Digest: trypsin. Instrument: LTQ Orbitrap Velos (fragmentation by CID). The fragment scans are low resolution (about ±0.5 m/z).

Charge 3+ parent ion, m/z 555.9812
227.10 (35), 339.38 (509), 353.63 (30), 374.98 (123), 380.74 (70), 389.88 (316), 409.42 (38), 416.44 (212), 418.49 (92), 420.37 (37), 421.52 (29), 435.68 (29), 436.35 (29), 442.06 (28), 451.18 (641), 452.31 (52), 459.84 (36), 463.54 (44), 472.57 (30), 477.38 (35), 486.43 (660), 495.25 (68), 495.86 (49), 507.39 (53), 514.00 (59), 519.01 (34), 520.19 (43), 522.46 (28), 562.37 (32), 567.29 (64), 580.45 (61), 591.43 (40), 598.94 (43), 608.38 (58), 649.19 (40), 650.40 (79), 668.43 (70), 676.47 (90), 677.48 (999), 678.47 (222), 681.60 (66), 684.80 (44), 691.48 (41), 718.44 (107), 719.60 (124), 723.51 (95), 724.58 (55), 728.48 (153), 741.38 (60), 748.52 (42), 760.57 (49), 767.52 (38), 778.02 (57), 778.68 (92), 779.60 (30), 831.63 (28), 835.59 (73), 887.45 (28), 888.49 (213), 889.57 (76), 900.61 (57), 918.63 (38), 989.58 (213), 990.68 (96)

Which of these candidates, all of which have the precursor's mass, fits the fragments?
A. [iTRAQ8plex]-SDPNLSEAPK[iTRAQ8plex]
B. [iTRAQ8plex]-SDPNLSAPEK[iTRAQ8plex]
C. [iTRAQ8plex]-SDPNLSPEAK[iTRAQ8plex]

Option B. How many b and y ions does each candidate match? 10 for A, 13 for B and 11 for C.

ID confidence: 0.99
Explained peaks:
677.48: y3
486.43: b7-H2O²⁺
451.18: y1 or b6-H2O²⁺
339.38: y3²⁺
678.47: y3 isotope
989.58: b7
416.44: b5²⁺
374.98: y4²⁺
718.44: b4
990.68: b7 isotope
418.49: y5²⁺
835.59: y5
608.38: b9²⁺
507.39: b2
748.52: y4
918.63: b6
459.84: b6²⁺
562.37: y2-H2O
831.63: b5